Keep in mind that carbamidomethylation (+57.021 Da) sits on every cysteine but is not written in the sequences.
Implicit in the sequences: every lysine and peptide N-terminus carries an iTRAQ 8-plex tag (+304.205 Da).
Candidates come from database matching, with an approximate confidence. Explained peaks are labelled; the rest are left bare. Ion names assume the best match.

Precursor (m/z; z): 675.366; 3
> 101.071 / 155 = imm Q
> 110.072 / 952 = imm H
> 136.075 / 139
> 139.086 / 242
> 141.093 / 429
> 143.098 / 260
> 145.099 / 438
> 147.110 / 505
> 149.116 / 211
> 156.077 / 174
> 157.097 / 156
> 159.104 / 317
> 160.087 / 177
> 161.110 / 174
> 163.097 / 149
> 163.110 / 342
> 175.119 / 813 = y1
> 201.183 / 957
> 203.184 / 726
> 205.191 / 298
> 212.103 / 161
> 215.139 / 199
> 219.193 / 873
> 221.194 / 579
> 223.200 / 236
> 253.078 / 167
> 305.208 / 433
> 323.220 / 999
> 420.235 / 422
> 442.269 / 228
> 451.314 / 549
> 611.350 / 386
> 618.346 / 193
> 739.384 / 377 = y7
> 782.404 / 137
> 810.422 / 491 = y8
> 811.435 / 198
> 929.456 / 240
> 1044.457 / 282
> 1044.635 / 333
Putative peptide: IEQQSPNIAGGVHVDR (0.60)
Observed mass: 2023.076 Da

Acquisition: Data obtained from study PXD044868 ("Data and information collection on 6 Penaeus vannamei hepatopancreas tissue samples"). The biological source of the sample is Penaeus vannamei. Conditions of this sample: material: hepatopancreas; treatment: white spot syndrome virus infection; time: 12 h post infection. The protease here was trypsin. Run on Q Exactive HF.